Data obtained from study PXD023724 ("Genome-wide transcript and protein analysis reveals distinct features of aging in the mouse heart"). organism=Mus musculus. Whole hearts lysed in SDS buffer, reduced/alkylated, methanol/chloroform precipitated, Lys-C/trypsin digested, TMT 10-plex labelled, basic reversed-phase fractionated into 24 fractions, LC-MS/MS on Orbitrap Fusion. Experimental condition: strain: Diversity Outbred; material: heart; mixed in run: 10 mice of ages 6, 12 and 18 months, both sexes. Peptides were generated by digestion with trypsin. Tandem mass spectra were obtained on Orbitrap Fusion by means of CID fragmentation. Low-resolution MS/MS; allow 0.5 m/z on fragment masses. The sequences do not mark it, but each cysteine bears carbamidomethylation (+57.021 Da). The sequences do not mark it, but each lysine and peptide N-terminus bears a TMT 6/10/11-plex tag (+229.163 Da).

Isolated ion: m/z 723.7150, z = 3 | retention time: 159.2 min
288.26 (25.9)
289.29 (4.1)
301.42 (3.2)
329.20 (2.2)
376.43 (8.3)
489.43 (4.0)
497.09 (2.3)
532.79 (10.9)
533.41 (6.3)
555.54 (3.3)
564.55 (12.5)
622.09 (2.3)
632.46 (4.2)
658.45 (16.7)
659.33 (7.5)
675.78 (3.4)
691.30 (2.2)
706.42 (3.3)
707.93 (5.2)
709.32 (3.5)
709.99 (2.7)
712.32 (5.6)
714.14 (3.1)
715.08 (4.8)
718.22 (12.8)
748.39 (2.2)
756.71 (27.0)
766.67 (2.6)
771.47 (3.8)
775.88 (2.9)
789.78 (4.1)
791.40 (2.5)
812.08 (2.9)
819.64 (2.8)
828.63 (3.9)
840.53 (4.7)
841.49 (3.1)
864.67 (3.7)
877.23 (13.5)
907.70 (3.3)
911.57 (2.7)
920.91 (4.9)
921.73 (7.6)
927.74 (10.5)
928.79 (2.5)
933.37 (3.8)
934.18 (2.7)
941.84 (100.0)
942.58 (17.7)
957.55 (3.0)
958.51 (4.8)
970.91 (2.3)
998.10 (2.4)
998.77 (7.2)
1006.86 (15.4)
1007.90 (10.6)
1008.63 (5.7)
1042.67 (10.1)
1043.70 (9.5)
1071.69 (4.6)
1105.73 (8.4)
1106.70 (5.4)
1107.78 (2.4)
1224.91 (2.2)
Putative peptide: no reliable match